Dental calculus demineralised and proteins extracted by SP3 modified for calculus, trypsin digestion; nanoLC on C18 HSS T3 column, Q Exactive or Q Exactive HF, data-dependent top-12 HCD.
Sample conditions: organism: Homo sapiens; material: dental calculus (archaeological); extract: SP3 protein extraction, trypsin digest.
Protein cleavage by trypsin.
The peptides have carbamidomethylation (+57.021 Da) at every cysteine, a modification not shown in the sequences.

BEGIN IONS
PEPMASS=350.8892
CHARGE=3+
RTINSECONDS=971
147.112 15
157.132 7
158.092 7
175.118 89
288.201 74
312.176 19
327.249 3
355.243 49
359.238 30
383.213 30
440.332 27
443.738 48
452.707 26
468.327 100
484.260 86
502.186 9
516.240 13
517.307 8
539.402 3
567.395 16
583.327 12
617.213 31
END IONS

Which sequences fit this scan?
RVVLVTAHR
Estimated probability: 0.99
Could also be: none close

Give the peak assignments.
y1 = 175.118; y2 = 312.176; y3 = 383.213; y4 = 484.260; y5 = 583.327; b3 = 355.243; b4 = 468.327; b5 = 567.395; y1-NH3 = 158.092; a3 = 327.249; a4 = 440.332; a5 = 539.402

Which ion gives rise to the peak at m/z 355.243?
The peak at m/z 355.243 is b3: the first 3 residues (RVV), charge 1+.

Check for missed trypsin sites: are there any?
The missed-cleavage count is 1, with no cut after R1.